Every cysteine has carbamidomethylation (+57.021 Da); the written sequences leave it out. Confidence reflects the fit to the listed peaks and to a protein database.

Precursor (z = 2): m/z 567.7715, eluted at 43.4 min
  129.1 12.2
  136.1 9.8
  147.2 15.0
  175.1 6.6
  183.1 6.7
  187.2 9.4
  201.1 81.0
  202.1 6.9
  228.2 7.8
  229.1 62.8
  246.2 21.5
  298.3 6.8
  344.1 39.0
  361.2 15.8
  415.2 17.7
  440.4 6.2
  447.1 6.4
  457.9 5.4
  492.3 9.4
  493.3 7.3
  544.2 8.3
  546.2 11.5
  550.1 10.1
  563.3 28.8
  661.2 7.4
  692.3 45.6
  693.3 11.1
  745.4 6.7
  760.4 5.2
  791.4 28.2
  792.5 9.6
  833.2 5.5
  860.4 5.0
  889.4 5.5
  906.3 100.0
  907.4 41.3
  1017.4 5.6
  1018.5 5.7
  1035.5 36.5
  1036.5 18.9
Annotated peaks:
y1 +K 147.2
y2 +V 246.2
y3 +D 361.2
y4 +M 492.3
y5 +A 563.3
y6 +E 692.3
y7 +V 791.4
y8 +D 906.3
y9 +E 1035.5
b2 +VE 229.1
b3 +D 344.1
y1-H2O 129.1
y2-H2O 228.2
y5-NH3 546.2
y9-H2O 1017.4
y9-NH3 1018.5
a2 201.1
a4 415.2
y6 isotope 693.3
y7 isotope 792.5
y8 isotope 907.4
y9 isotope 1036.5
Candidates:
1) VEDVEAMDVK: 0.99
Formula: C47H79N11O19S
Explained intensity: 83%
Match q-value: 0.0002
From protein: Alpha-1,4 glucan phosphorylase (pygma, Q503C7)
Protein positions: 716-725

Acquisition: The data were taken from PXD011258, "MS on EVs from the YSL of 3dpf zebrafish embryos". Source organism: Danio rerio. Conditions of this sample: material: extracellular vesicles. Proteins were subjected to digestion with trypsin. Fragmentation by HCD; spectra measured on LTQ Orbitrap. Fragment masses are of low resolution, good to about 0.5 m/z.